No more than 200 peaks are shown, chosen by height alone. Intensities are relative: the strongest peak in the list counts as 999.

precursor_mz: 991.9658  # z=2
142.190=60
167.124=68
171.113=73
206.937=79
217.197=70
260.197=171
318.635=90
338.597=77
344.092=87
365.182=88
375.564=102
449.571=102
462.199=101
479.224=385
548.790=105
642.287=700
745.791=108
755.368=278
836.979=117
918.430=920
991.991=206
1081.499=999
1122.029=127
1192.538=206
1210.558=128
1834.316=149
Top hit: FGIGDGNLQYYLYNW[Dioxidation]K
Chance of being right: 0.40
Other contenders: none found
Measured neutral mass: 1981.917 Da
Peak assignments: 171.113: internal GI | 365.182: y2 | 462.199: y3-NH3 | 479.224: y3 | 642.287: y4 | 755.368: y5 | 918.430: y6 | 1081.499: y7 | 1192.538: y8-NH3 | 1210.558: b11-H2O

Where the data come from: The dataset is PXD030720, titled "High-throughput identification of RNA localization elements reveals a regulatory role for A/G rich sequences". The sample was obtained from Mus musculus. Conditions of this sample: material: RNA pull-down eluate from differentiated neuronal cell lysate; extract: desthiobiotinylated RNA affinity purification. enzyme=trypsin. Source instrument: Q Exactive HF. Charge deconvolution was applied to those fragments whose charge was readable.